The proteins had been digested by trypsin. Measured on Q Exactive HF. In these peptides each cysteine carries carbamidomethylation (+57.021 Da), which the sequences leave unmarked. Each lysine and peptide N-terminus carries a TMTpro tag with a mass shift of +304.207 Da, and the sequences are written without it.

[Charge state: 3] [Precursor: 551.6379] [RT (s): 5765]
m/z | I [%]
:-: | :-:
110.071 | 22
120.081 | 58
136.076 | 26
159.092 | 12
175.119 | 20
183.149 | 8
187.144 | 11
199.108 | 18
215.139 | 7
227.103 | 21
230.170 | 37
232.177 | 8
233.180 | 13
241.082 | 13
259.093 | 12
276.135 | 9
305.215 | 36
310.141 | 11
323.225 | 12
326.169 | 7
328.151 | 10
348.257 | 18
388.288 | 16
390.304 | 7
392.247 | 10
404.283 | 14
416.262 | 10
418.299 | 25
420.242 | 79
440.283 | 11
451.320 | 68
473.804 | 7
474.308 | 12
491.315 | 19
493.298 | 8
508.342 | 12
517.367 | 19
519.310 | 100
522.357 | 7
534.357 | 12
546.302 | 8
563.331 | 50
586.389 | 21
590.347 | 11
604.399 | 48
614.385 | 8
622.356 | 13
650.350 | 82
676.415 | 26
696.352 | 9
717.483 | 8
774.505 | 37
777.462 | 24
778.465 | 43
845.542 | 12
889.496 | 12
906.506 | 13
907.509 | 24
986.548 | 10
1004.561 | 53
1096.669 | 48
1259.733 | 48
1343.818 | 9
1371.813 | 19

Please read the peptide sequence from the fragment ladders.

The precursor at m/z 551.6379, charge 3+, has a neutral mass of 1651.892 Da.

We read the y series from the C-terminus, starting from water plus a proton (19.018):
y1 175.119: +156.101 = R
y3 416.262: +241.143 = a gap that fits L/I + Q (order open)
y4 563.331: +147.069 = F
y5 676.415: +113.084 = L/I
y6 777.462: +101.047 = T
y7 906.506: +129.044 = E
Intact peptide (MH+) less the final y ion: 746.39 = unidentified residues

b ladder from the N-terminus, baseline proton = 1.007:
b1 420.242: +419.235 = D with the terminal +304.21
b2 519.310: +99.068 = V
b3 650.350: +131.040 = M

Across the two ladders, b 650.350 to the complement of y 906.506: 97.05 = P

Combined: DVMPETLF[gap 241.143]R. These steps give only the mass of each gap. Each L may be isoleucine.

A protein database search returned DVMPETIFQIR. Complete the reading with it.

- QI: calculated 241.143, observed 241.143
Its calculated mass is 1651.893 Da, and the precursor gives 1651.892.

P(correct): 99%
Peak labels: imm. F at 120.081, y1 at 175.119, tag ion at 305.215, internal PET-H2O at 310.141, internal PET at 328.151, a1 at 392.247, y3 at 416.262, b1 at 420.242, a2 at 491.315, b2 at 519.310, y4-NH3 at 546.302, y4 at 563.331, a3 at 622.356, b3 at 650.350, y5 at 676.415, y6 at 777.462, y7 at 906.506